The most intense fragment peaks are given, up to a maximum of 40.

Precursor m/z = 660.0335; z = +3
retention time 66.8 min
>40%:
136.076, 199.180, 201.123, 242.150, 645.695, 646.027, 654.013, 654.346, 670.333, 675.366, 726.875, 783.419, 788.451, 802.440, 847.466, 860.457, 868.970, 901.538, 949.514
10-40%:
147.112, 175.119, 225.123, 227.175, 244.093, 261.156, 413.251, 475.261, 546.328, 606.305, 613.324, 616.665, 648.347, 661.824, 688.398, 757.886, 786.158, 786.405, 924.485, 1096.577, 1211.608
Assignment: IQK[+43.0058]LLQDFFNGKELNK
Confidence in the match: probable
Other candidates: none found
Modified residues: carbamylation on K3; Molecular formula: C90H144N24O26; Calculated mass: 1977.0684 Da; Intensity explained: 50%; Bond coverage: 11 of 15; Order not shown by the fragments: I1-Q2, G11-L14
Peak labels: y1 (147.112); LL-CO internal (199.180); b2-NH3 (225.123); LL internal (227.175); b2 (242.150); QD internal (244.093); y2 (261.156); b3 (413.251); y8^2 (475.261); y10^2 (606.305); y11-NH3^2 (661.824); y11^2 (670.333); y6 (688.398); y12^2 (726.875); y13^2 (783.419); y7 (802.440); y14-NH3^2 (860.457); y14^2 (868.970); y15-NH3^2 (924.485); y8 (949.514); y9 (1096.577); y10 (1211.608)

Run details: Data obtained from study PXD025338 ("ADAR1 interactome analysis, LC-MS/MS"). Origin (species): Homo sapiens. Experimental condition: strain: HEK-293T; material: cells. The digesting enzyme was trypsin. Mass spectrometer: Q Exactive. Fragmentation method: HCD.